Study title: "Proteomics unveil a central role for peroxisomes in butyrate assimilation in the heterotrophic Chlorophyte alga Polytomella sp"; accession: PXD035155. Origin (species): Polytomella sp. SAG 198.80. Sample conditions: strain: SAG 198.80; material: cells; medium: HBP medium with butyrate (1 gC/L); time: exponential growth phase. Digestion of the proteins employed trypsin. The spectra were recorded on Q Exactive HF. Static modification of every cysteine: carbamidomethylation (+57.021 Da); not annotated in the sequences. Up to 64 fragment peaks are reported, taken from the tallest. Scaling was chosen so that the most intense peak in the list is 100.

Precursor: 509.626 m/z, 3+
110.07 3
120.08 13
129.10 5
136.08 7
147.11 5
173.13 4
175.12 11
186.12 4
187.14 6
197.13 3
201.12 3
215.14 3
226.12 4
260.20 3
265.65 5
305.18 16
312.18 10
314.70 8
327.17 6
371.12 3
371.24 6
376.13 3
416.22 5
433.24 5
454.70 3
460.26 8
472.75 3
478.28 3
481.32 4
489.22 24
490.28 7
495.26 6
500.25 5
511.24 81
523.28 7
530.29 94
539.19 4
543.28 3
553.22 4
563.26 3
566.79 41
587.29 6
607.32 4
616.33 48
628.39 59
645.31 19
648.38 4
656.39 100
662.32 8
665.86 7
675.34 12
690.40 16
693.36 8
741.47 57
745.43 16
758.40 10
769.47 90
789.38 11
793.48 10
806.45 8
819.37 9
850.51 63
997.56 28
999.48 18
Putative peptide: FGVRPVILDPQTGK
Confidence in the match: confident, 99%
PTMs: none
Elemental formula: C70H115N19O19
Backbone bonds with an ion: 8 of 13
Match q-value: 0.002
Neutral mass: 1525.856 Da
Cleavage: one end was not made by the enzyme
Residues whose order the peaks leave open: G2-R4, P5-V6, L8-D9, T12-G13
Ion assignments:
m/z 120.08: Imm-F
m/z 129.10: y1-H2O
m/z 147.11: y1
m/z 186.12: y2-H2O
m/z 265.65: y5++
m/z 305.18: y3
m/z 327.17: int. PQT
m/z 416.22: y4-NH3
m/z 433.24: y4
m/z 460.26: b4
m/z 530.29: y5
m/z 628.39: a6
m/z 656.39: b6
m/z 690.40: y13++
m/z 741.47: a7
m/z 758.40: y7
m/z 769.47: b7